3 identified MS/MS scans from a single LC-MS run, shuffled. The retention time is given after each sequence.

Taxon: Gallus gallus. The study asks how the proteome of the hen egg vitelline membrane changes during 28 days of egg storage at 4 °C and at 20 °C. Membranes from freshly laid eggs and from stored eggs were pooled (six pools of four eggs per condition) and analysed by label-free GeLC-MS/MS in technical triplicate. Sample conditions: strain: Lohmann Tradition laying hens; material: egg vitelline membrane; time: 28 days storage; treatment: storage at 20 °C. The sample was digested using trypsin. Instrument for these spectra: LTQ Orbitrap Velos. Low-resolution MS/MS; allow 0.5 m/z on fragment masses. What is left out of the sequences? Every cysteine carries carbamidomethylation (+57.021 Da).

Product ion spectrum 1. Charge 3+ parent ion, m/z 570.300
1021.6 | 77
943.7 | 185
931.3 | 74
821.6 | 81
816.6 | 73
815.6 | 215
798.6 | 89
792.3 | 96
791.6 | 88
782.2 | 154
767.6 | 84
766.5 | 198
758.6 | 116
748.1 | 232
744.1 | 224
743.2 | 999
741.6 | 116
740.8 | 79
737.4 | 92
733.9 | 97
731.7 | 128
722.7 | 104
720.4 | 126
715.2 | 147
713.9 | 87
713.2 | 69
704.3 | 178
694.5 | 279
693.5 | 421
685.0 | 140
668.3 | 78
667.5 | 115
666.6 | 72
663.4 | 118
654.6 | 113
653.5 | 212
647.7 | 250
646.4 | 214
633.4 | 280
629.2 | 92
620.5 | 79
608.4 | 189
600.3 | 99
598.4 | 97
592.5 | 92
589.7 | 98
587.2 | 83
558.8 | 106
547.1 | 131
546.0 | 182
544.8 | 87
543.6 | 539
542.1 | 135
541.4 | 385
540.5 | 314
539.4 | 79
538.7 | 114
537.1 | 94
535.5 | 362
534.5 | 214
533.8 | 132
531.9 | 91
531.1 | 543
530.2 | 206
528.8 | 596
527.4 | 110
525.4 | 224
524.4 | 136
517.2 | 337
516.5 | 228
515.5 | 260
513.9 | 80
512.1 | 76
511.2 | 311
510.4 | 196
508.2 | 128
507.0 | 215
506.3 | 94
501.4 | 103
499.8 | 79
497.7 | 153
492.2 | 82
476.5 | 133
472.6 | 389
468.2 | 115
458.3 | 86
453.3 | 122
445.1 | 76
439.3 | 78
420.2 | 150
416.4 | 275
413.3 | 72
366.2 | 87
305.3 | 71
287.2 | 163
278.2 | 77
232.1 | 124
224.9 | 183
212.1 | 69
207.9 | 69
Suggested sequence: SHVEEALKGNEVPTAK (prob. 99%)
Fragment annotation: 743.2 [y14++], 528.8 [y10++], 693.5 [y13++], 472.6 [y9++], 416.4 [y4], 515.5 [y5], 647.7 [b12++], 815.6 [y8], 653.5 [b6], 766.5 [b7], 943.7 [y9], 782.2 [b15++], 476.5 [b9++], 453.3 [b4], 758.6 [y7], 654.6 [b6 isotope], 629.2 [y12++], 767.6 [b7 isotope], 816.6 [y8 isotope]
Recorded at 22.2 min

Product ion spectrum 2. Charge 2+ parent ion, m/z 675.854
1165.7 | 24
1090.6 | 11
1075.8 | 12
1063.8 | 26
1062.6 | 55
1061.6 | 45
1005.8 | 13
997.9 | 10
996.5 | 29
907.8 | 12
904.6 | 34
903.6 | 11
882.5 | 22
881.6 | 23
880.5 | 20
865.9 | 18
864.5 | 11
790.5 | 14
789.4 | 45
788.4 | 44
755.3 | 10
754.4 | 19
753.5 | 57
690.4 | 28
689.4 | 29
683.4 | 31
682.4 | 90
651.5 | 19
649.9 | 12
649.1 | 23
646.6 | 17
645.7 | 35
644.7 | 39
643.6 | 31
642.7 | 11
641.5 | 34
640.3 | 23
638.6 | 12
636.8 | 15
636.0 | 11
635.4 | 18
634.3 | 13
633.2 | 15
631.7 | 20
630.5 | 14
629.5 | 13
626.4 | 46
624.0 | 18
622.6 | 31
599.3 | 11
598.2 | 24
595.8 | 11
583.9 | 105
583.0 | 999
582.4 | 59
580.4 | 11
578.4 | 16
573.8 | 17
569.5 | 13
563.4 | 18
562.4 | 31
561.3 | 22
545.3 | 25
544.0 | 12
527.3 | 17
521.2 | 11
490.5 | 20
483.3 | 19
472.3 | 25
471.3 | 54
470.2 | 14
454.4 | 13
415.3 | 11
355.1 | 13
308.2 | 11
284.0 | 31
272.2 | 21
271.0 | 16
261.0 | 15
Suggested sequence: VSPADQAPNPLNK (prob. 99%)
Fragment annotation: 583.0 [y11++], 682.4 [y6], 753.5 [y7], 1062.6 [a11], 471.3 [y4], 626.4 [y12++], 683.4 [y6 isotope], 284.0 [b3], 996.5 [y9], 598.2 [b6], 881.6 [y8], 880.5 [b9], 754.4 [y7 isotope], 599.3 [b6 isotope]
Recorded at 36.2 min

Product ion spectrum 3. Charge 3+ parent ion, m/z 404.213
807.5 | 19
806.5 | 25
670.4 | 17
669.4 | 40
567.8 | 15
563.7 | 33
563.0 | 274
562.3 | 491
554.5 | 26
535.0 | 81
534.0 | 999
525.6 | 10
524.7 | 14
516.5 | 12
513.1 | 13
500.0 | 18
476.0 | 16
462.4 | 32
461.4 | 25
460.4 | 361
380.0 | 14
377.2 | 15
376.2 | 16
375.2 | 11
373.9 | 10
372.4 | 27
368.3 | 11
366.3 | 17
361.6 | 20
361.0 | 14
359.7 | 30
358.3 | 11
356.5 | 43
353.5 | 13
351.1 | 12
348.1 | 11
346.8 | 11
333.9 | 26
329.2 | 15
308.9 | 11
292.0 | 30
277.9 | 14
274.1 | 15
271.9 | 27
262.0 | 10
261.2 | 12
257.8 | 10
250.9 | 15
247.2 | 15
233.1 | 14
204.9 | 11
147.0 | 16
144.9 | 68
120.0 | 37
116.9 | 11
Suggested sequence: SGFLHDFFIK (prob. 99%)
Fragment annotation: 534.0 [y8++], 562.3 [y9++], 460.4 [y7++], 144.9 [b2], 356.5 [y8+++], 669.4 [y5], 120.0 [F immonium], 292.0 [b3], 271.9 [b5++], 554.5 [y4], 806.5 [y6], 670.4 [y5 isotope]
Recorded at 90.4 min